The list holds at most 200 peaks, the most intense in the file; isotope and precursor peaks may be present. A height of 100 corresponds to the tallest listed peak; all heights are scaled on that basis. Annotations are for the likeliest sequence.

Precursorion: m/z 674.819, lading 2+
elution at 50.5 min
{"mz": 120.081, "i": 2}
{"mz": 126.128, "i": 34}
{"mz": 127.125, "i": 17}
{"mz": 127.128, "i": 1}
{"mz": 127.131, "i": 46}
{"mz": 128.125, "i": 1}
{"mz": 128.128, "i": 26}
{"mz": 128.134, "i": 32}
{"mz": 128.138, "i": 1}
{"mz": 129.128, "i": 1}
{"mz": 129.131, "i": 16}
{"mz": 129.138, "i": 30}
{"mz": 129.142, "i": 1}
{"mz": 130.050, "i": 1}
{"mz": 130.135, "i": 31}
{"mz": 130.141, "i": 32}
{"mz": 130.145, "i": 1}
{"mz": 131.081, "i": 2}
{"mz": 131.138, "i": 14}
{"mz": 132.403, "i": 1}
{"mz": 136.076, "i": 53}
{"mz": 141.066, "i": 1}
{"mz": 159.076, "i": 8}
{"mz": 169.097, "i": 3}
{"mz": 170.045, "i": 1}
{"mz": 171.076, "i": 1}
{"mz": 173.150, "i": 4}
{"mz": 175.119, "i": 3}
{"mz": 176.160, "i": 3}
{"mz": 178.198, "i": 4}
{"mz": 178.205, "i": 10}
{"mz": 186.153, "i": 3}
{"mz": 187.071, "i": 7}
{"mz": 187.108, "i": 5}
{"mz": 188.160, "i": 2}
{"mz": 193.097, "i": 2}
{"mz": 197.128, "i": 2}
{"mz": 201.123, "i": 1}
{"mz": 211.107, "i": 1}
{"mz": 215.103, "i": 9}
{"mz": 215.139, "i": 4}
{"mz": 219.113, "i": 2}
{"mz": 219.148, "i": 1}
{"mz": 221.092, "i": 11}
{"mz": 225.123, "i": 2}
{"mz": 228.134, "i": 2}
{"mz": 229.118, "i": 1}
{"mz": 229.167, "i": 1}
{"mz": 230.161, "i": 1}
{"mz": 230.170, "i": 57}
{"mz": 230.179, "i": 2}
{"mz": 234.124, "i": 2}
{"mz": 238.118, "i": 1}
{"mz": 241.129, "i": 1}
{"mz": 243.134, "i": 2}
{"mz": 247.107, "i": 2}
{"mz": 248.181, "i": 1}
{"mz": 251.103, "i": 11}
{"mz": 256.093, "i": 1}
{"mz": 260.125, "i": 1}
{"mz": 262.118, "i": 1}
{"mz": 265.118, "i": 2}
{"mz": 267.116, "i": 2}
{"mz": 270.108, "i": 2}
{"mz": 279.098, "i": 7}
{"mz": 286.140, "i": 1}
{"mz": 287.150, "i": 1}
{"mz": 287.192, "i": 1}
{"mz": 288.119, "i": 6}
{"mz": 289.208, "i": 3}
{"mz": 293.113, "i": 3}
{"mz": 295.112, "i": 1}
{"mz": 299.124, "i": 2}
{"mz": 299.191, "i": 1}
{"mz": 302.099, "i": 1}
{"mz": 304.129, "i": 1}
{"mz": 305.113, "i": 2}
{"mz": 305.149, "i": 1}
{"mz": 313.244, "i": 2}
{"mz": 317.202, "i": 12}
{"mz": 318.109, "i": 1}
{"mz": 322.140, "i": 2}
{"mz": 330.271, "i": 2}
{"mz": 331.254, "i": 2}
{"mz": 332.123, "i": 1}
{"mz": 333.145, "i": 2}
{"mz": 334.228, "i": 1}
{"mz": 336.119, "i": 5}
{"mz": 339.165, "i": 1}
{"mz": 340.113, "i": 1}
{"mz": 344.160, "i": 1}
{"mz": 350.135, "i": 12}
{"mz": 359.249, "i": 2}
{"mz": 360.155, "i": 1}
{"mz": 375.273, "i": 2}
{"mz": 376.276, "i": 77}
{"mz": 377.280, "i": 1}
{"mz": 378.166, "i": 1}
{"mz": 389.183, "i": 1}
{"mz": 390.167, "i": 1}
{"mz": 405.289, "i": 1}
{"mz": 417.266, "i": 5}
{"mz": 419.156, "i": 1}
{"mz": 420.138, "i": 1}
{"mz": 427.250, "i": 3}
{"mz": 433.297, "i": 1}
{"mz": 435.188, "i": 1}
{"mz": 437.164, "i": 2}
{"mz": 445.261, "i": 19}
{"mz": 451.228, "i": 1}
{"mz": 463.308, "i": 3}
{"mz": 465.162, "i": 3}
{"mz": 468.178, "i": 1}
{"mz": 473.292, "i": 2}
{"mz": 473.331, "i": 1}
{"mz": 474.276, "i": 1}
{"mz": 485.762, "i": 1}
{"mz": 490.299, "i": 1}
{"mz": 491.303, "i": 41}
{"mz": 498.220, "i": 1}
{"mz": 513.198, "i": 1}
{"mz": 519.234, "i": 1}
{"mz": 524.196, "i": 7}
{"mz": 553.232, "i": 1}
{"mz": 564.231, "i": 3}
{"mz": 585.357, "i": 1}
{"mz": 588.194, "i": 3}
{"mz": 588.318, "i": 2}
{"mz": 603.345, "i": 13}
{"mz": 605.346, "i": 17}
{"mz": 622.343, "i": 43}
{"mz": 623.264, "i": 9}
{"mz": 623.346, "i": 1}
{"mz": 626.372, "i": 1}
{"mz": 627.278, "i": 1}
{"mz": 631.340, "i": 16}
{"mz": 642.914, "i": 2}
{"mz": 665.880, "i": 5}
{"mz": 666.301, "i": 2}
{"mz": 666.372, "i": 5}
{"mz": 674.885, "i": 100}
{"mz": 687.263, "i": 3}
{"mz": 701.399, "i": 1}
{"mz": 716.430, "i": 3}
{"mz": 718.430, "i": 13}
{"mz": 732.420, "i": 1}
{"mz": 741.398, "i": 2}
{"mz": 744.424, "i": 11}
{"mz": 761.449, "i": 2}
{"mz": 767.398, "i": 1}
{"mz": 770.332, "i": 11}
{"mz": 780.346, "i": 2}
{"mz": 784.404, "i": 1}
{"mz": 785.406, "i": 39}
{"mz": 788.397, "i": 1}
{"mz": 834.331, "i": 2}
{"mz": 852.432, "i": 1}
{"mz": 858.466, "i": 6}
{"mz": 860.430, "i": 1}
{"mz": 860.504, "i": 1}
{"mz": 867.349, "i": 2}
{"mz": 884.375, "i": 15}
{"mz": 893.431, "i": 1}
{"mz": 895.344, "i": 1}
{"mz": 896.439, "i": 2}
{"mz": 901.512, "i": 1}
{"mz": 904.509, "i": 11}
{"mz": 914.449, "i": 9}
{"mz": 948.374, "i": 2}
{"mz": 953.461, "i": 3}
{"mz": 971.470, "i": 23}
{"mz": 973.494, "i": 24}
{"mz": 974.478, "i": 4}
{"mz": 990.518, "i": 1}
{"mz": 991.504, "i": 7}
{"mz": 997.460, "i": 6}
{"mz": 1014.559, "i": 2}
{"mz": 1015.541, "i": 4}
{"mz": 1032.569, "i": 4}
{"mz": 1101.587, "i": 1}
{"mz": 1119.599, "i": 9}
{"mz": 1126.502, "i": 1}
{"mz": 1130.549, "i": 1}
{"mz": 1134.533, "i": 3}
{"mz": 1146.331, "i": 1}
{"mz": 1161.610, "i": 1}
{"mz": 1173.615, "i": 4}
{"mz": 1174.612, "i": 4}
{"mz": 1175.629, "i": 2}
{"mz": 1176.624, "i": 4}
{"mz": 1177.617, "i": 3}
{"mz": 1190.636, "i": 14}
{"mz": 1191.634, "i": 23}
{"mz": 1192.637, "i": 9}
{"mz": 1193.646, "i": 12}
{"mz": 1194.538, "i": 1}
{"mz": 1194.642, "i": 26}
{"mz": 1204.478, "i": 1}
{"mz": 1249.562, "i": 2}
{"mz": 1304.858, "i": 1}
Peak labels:
376.28 y1
491.30 y2
622.34 y3
785.41 y4
914.45 y5
971.47 y6
1134.53 y7
1249.56 y8
215.10 b2
378.17 b3
435.19 b4
564.23 b5
359.25 y1-NH3
473.29 y2-H2O
474.28 y2-NH3
767.40 y4-H2O
896.44 y5-H2O
953.46 y6-H2O
360.16 b3-H2O
187.11 a2
666.30 precursor-NH3++
332.12 YGE-H2O internal
336.12 DYG internal
350.14 YGE internal
465.16 DYGE internal
513.20 YGEY internal
136.08 imm Y
230.17 cleaved tag
126.13 reporter
127.13 reporter
127.13 reporter
127.13 reporter
128.13 reporter
128.13 reporter
128.13 reporter
128.14 reporter
129.13 reporter
129.13 reporter
129.14 reporter
129.14 reporter
130.14 reporter
130.14 reporter
130.15 reporter
131.14 reporter
377.28 y1 isotope
623.35 y3 isotope
Top candidate: VDYGEYMDK(tmt)
Confidence: firm
Mods: a TMT 6/10/11-plex tag on K9
Intensity explained: 51%
Backbone bonds with an ion: 8 of 8
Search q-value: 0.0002
Taxon: Mus musculus
Observed mass: 1347.623 Da
Order taken from the database: none

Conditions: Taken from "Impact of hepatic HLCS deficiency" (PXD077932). The analysed material came from Mus musculus. Proteolytic enzyme: trypsin. Tandem mass spectra were obtained on Orbitrap Fusion Lumos by means of HCD fragmentation.